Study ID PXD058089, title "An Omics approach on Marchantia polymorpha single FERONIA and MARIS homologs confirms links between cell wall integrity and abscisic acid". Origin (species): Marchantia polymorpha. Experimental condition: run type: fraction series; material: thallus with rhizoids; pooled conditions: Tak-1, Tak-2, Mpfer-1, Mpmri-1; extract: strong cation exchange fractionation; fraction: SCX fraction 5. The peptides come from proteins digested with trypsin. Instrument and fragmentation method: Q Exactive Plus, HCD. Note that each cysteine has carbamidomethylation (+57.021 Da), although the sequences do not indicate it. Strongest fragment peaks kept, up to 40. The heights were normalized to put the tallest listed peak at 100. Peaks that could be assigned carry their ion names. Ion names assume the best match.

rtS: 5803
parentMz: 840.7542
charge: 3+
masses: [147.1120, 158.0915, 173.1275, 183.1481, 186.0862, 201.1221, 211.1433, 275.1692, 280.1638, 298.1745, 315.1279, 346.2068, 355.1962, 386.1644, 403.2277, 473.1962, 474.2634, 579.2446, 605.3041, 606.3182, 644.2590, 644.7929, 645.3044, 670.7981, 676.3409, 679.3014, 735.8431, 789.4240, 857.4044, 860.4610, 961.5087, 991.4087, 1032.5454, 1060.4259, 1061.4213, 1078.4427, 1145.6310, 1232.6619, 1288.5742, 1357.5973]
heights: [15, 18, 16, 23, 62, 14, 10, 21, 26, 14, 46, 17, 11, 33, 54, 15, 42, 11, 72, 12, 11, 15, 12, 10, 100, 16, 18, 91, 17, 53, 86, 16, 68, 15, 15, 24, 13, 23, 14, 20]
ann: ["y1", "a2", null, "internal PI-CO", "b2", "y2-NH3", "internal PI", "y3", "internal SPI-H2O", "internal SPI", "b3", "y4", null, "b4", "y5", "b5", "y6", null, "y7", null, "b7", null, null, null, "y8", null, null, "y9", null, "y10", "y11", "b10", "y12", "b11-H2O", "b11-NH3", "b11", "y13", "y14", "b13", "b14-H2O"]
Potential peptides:
  NAEASGNSLM[Oxidation]SPISIATALAMAGAGAK	99%
Chemical formula: C104H178N30O38S2 | Matched intensity: 88% | Bond coverage: 20 of 26 | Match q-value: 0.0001 | Precursor neutral mass: 2519.241 Da